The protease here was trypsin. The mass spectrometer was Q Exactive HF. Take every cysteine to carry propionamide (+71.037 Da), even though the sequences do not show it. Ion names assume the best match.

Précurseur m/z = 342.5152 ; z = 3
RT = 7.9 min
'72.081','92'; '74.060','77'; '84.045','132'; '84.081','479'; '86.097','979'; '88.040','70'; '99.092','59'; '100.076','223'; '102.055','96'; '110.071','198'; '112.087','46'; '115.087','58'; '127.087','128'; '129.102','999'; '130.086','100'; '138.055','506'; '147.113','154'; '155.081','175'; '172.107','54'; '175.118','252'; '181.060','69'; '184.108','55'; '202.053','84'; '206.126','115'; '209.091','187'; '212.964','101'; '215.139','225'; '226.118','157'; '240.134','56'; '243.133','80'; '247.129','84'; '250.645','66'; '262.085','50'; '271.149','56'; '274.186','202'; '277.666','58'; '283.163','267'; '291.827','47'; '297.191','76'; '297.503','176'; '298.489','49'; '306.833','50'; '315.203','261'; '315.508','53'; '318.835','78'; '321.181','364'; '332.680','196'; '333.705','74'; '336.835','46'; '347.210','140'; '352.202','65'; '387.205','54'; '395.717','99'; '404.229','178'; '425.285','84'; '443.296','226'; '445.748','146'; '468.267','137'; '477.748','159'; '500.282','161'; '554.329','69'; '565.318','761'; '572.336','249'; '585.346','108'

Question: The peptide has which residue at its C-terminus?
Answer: Arginine, written R.

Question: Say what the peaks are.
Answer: y1 = 175.118; y2 = 274.186; y3²⁺ = 206.126; y4 = 468.267; y5 = 565.318; y5²⁺ = 283.163; y6²⁺ = 347.210; y7²⁺ = 404.229; y8²⁺ = 477.748; y8³⁺ = 318.835; y7-NH3²⁺ = 395.717; y8-CH4SO²⁺ = 445.748; b2-CH4SO = 155.081; p-CH4SO³⁺ = 321.181; p-NH3³⁺ = 336.835; Imm-V = 72.081; Imm-K-NH3 = 84.081; Imm-H = 110.071; Imm-R-NH3 = 112.087

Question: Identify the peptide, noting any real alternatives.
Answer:
  AM[+15.9949]NKPGHVR - high